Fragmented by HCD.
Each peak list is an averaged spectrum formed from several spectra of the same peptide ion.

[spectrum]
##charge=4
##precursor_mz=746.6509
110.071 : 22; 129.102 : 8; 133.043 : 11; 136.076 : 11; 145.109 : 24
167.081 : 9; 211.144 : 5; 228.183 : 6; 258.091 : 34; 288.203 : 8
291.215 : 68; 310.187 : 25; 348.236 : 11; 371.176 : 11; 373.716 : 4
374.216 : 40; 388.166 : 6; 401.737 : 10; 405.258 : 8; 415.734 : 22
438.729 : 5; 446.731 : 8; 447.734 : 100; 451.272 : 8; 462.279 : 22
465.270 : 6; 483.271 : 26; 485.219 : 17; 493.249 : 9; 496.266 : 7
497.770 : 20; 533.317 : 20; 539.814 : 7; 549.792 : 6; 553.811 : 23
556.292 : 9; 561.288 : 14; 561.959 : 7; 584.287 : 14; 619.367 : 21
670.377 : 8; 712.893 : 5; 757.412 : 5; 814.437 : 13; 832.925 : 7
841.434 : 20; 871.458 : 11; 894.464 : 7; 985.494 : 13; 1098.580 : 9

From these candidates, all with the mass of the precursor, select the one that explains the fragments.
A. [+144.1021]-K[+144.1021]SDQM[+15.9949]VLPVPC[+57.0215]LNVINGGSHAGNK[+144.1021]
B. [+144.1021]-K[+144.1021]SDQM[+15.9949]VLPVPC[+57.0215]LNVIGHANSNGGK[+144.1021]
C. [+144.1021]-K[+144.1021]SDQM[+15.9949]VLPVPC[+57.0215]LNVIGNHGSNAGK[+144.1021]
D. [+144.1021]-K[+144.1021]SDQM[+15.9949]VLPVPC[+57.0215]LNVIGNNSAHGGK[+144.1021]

A.

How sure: very high, 99%
Explained peaks: 110.071 [imm H]; 133.043 [imm C(cam)]; 145.109 [tag ion]; 211.144 [internal LP]; 258.091 [internal PC[+57.0215]]; 291.215 [y1]; 310.187 [b3++]; 371.176 [internal PC[+57.0215]L]; 374.216 [b4++]; 388.166 [internal C[+57.0215]LN]; 405.258 [y2]; 438.729 [b5-H2O++]; 447.734 [b5++]; 462.279 [y3]; 485.219 [internal PC[+57.0215]LN]; 493.249 [y9++]; 533.317 [y4]; 549.792 [y10++]; 553.811 [b7++]; 561.288 [y15+++]; 584.287 [internal PC[+57.0215]LNV]; 619.367 [b3]; 670.377 [y5]; 712.893 [y13++]; 757.412 [y6]; 814.437 [y7]; 832.925 [y15-NH3++]; 841.434 [y15++]; 871.458 [y8]; 894.464 [b5]; 985.494 [y9]; 1098.580 [y10]